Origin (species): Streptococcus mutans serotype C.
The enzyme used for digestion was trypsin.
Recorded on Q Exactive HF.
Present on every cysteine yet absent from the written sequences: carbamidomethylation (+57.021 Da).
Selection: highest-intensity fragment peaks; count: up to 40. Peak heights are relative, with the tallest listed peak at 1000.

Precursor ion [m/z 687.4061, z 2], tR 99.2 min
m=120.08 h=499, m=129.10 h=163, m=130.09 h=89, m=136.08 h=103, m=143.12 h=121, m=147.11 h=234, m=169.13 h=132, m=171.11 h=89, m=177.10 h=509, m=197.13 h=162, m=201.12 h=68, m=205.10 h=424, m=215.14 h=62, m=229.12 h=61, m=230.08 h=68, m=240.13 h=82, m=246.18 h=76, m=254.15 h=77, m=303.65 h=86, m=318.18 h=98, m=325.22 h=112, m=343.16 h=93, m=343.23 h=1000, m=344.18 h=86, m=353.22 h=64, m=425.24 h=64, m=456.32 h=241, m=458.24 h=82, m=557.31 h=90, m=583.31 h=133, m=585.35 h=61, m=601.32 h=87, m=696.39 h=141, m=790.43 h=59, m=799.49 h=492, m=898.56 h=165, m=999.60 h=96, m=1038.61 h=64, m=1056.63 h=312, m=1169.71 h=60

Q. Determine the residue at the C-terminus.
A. Lysine (K)

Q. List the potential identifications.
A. GFLGTVITEIPVK
Conf.: almost certain

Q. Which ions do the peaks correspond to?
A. {"120.08": "Imm-F", "129.10": "y1-18", "130.09": "y1-17", "143.12": "int LG-28", "147.11": "y1", "169.13": "int PV-28", "171.11": "int LG", "177.10": "a2", "197.13": "int PV", "201.12": "int TV", "205.10": "b2", "215.14": "int IT", "246.18": "y2", "318.18": "b3", "325.22": "y3-18", "343.23": "y3", "456.32": "y4", "458.24": "b5-18", "557.31": "b6-18", "799.49": "y7", "898.56": "y8", "999.60": "y9", "1038.61": "y10-18", "1056.63": "y10", "1169.71": "y11"}

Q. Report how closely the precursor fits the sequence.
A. Calculated m/z 687.4056 implies an error of +0.8 ppm.

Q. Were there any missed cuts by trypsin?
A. Zero missed sites.